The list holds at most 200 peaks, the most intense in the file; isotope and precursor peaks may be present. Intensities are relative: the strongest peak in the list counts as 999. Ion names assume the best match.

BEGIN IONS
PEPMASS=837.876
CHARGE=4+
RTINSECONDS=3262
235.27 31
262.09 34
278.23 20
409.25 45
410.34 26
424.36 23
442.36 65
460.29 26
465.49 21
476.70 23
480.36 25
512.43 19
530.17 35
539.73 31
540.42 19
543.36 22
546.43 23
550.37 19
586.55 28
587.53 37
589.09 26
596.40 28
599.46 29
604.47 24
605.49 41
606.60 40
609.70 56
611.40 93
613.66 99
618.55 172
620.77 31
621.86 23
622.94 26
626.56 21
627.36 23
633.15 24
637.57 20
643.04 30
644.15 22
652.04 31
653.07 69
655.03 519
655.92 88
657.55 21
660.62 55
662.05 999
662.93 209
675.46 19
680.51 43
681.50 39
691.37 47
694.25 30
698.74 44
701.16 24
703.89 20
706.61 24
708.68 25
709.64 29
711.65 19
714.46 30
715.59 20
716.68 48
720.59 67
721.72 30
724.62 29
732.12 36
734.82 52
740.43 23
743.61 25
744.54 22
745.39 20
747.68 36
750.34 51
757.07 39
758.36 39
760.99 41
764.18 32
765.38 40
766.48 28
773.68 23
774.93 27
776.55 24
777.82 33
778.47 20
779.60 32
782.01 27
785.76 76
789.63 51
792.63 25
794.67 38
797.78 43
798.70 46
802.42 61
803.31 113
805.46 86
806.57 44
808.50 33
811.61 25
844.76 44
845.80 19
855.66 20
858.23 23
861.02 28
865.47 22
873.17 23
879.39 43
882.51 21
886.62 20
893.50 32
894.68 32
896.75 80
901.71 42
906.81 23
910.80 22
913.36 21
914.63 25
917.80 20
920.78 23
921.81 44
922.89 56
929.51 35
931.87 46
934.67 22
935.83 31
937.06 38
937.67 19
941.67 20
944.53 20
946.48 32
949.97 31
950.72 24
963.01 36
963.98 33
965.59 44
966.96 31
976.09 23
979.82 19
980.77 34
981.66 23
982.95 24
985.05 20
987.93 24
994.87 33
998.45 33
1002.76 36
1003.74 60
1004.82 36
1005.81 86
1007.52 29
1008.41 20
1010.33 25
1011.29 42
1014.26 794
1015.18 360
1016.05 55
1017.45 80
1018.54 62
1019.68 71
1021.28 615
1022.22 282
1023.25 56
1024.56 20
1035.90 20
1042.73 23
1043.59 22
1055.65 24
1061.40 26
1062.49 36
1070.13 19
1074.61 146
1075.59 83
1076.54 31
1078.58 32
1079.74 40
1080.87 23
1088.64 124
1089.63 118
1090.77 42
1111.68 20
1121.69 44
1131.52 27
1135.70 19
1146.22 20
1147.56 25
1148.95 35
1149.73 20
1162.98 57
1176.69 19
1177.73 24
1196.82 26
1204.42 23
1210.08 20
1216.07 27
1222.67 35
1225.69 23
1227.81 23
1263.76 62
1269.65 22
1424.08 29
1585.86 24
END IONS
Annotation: y3 (409.25); y6 (680.51); y8 (1017.45); y9 (1088.64); y10 (1225.69); y10^2 (613.66); y11^2 (662.05); b4 (442.36); b5 (605.49); b7 (805.46); b9 (1019.68); b17^2 (1014.26); b17-NH3^2 (1005.81); b7 iso1 (806.57); y8 iso1 (1018.54)
Rank 1: LAKEYEATLEDC[Carbamidomethyl]C[Carbamidomethyl]AKEDPHAC[Propionamide]YATVFDK, likely, 65%
Observed mass: 3347.475 Da

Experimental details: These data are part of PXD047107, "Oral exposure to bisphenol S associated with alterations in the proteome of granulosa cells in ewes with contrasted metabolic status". This one is from Ovis aries. The sample: strain: Ile-de-France; material: granulosa cells from preovulatory follicles; fraction: gel band 1. The digestion used trypsin. The measurements were made on LTQ Orbitrap Velos. The fragment scans are low resolution (about ±0.5 m/z).